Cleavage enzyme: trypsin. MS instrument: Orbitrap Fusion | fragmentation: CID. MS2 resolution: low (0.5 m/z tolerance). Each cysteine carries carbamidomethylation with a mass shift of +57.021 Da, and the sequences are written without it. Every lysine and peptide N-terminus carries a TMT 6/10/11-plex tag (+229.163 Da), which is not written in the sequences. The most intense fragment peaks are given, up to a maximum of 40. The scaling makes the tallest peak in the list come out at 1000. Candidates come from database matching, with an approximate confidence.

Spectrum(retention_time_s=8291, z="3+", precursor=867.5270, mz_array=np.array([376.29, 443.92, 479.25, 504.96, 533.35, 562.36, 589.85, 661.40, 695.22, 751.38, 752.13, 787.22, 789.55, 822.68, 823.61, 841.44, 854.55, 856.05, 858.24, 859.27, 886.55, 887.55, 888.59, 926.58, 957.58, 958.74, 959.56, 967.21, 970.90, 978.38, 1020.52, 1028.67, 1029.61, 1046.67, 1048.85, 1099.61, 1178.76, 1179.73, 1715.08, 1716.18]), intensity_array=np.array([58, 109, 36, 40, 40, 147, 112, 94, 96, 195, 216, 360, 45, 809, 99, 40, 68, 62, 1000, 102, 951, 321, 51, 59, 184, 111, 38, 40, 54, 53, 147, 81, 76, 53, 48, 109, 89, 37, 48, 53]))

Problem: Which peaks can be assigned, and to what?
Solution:
ion	m/z
y1 +K	376.29
y3 +GE	562.36
y4 +V	661.40
y5 +Q	789.55
y6 +P	886.55
y6(2+)	443.92
y7 +A	957.58
y7(2+)	479.25
y8 +A	1028.67
y9 +A	1099.61
b5(2+)	533.35
b6 +L	1178.76
b6(2+)	589.85
b8(2+) +PL	695.22
b9(2+) +L	751.38
b10(2+) +A	787.22
b11(2+) +A	822.68
b12 +A	1715.08
b12(2+)	858.24
b14(2+) +PQ	970.90
b15(2+) +V	1020.52
b16(2+) +G	1048.85
y6 isotope	887.55
y7 isotope	958.74
b6 isotope	1179.73
b12 isotope	1716.18

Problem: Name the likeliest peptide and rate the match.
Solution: KDYSLLPLLAAAPQVGEK
Estimated probability: 99%

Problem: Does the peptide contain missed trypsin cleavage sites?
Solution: The count is 1, after K1.

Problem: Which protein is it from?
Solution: Coilin (COIL, P38432), residues 459 to 476.